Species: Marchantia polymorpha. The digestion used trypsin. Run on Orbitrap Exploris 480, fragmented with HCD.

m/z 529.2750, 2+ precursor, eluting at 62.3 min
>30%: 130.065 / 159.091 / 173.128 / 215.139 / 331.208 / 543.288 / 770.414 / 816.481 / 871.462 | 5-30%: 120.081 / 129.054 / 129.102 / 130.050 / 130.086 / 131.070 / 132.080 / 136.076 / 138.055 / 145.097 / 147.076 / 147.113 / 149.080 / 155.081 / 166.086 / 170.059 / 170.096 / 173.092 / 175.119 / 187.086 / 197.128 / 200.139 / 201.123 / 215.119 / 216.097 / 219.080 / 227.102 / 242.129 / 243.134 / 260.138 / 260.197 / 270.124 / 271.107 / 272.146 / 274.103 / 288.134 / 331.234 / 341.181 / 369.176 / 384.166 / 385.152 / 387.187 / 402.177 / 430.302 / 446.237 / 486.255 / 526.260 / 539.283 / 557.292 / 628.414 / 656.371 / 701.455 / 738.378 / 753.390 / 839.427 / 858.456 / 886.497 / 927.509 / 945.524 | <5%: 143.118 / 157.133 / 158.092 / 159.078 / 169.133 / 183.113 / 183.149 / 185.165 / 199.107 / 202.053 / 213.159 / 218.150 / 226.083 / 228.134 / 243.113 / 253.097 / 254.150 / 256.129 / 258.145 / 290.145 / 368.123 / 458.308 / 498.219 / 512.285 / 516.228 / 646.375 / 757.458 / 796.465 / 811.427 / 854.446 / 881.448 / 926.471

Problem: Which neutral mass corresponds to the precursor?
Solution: 1056.535 Da. Working: subtract the proton mass 1.00728 from the m/z, then multiply by 2.

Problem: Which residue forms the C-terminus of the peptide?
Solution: R = arginine.

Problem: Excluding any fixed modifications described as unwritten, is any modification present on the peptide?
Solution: Modifications to report: none.

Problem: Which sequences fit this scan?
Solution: WTNLPDGVR
ID confidence: 99%

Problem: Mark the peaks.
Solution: 158.092 is y1-NH3, 159.091 is imm(W), 175.119 is y1, 260.138 is a2, 270.124 is b2-H2O, 272.146 is y5²⁺, 288.134 is b2, 331.208 is y3, 369.176 is int PDGV, 384.166 is b3-H2O, 385.152 is b3-NH3, 402.177 is b3, 446.237 is y4, 526.260 is y5-NH3, 543.288 is y5, 656.371 is y6, 753.390 is y7-NH3, 770.414 is y7, 871.462 is y8
Apparently also in the isolation window: LEDGTIVAIK, charge 2, m/z 529.81; its peaks: 147.113 is y1, 243.134 is b2, 260.197 is y2, 331.234 is y3, 430.302 is y4, 516.228 is b5, 701.455 is y7, 816.481 is y8, 945.524 is y9